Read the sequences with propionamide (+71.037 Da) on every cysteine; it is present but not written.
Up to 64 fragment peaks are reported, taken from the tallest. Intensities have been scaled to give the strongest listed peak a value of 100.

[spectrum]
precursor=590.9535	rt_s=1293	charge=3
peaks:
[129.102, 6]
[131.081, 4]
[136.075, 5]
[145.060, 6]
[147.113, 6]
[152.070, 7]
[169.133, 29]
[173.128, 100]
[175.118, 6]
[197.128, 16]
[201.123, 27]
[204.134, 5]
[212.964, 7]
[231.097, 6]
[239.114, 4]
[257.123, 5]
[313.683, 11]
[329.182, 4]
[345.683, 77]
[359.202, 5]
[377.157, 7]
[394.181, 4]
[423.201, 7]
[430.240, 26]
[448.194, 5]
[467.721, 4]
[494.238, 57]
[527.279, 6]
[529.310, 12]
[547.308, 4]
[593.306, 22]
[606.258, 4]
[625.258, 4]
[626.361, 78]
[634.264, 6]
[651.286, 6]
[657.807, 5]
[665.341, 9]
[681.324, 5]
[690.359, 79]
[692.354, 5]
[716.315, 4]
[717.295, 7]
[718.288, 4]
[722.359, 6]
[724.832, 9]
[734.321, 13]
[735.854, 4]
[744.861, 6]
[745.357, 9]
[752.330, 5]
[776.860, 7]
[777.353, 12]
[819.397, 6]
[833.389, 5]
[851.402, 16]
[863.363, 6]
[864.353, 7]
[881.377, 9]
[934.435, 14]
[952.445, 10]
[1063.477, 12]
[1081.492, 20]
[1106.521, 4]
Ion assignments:
a2+	173.128
y6+	690.359
y6-CH4SO+	626.361
y6++	345.683
y4+	494.238
int(PV-CO)	169.133
b2+	201.123
y4-CH4SO+	430.240
y5+	593.306
b10+	1081.492
int(PV)	197.128
b8+	851.402
b9-H2O+	934.435
y14-NH3++	777.353
b10-H2O+	1063.477
y5-CH4SO+	529.310
y6-CH4SO++	313.683
b9+	952.445
b6+	665.341
y3+	423.201
y14-H2O++	776.860
y1+	175.118
int(ET)	231.097
y7+	819.397
b7+	722.359
y3-CH4SO+	359.202
b8-H2O+	833.389
y12++	657.807
int(QQ)	257.123
y4-NH3++	239.114
y10+	1106.521
b3+	329.182
b9-H2O++	467.721
int(QQH)	394.181
Interpretation: TVQQHAGETEPVATM(ox)R [99%]
Theoretical neutral mass: 1769.8366 Da; From protein: Hydroxyacylglutathione hydrolase, mitochondrial (HAGH, Q3B7M2); Precursor neutral mass: 1769.839 Da

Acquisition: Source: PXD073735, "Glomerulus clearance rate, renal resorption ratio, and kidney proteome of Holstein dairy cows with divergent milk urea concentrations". Derived from Bos taurus. Recorded for this sample: strain: German Holstein; material: kidney cortex and medulla; medium: total mixed ration, 15% crude protein. The peptides come from proteins digested with trypsin. The data come from Q Exactive HF.